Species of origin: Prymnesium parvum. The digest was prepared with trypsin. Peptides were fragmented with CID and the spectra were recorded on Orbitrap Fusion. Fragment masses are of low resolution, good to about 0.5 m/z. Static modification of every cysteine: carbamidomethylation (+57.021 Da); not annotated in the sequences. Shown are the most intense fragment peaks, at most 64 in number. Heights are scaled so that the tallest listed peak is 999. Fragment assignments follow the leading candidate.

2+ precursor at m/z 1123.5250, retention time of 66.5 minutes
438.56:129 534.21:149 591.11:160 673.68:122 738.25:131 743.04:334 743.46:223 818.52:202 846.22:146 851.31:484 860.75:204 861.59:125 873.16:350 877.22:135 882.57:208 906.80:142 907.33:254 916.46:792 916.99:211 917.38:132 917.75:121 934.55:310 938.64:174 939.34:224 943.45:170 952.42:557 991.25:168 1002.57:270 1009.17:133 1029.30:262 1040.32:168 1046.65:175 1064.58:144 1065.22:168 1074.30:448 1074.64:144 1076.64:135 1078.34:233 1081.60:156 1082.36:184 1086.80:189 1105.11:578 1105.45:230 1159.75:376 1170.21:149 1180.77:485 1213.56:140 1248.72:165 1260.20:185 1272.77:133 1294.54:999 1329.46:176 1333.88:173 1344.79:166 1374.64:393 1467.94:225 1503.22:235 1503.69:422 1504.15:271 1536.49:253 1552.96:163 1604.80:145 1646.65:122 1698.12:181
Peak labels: 743.04: y8; 1294.54: y13; 1009.17: y20²⁺; 851.31: b9; 952.42: b10 +T; 1374.64: b14; 1503.69: b15 +E; 934.55: b10-H2O
First choice: ASAAHPQSTTPPLDEPPDVSSAA
Confidence: good, 90%
PTMs: none | Theoretical neutral mass: 2245.0499 Da | Mass error: -6.4 ppm | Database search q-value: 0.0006 | Protein's organism: Prymnesium parvum | Measured neutral mass: 2245.035 Da | Order not fixed by the main ion series: A1-A3, A4-T9, P11-D14, P16-A23